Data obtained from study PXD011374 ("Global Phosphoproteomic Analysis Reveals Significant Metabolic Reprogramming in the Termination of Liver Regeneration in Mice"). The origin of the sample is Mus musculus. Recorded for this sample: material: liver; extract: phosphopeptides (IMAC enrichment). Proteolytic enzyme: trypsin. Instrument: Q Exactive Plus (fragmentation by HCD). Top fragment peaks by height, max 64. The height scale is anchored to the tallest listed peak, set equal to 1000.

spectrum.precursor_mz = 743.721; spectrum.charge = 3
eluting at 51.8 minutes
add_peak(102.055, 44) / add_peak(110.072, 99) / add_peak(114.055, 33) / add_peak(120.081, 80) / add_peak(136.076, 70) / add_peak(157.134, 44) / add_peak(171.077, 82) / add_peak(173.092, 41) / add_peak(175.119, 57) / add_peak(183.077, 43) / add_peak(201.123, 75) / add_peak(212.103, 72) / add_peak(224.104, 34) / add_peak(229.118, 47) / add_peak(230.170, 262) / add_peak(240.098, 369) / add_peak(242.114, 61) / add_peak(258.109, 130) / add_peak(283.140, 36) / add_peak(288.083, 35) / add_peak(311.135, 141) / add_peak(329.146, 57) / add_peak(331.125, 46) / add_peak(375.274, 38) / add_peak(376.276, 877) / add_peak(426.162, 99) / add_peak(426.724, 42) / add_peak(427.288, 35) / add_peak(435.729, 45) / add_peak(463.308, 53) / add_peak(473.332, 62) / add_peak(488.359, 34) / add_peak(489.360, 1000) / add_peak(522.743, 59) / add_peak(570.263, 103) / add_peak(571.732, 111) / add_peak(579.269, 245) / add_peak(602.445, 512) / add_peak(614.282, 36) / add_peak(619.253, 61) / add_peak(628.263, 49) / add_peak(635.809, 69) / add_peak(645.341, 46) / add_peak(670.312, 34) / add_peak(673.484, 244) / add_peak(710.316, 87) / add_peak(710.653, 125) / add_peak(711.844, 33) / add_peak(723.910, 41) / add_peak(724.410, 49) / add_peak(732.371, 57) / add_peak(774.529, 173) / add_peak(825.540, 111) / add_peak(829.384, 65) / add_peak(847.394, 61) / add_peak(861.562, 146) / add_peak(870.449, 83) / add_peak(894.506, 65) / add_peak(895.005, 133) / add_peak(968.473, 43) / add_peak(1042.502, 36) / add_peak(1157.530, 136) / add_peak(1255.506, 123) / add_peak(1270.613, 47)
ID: [Acetyl]-AS[Phospho]GADSK[TMT6plex]GDDLSTAILK[TMT6plex]
Est. probability: 65%
Close rivals: [Acetyl]-ASGADS[Phospho]K[TMT6plex]GDDLSTAILK[TMT6plex] (30%)
Same sequence; the site is what is uncertain.
Protein's organism: Mus musculus | Observed mass: 2228.141 Da
Explained peaks under the best match: 114.06 = b1, 173.09 = int TA, 183.08 = b2-H3PO4, 201.12 = int LS, 229.12 = int DL, 230.17 = tag ion, 240.10 = b3-H3PO4, 288.08 = int GDD, 311.14 = b4-H3PO4, 331.13 = int GADS, 376.28 = y1, 426.16 = b5-H3PO4, 435.73 = b7-H3PO4++, 489.36 = y2, 579.27 = b10-H3PO4++, 602.45 = y3, 619.25 = b10-H2O++, 635.81 = b11-H3PO4++, 645.34 = int K[TMT6plex]GDD, 673.48 = y4, 774.53 = y5, 861.56 = y6, 870.45 = b7-H3PO4, 1042.50 = b9-H3PO4, 1157.53 = b10-H3PO4, 1255.51 = b10, 1270.61 = b11-H3PO4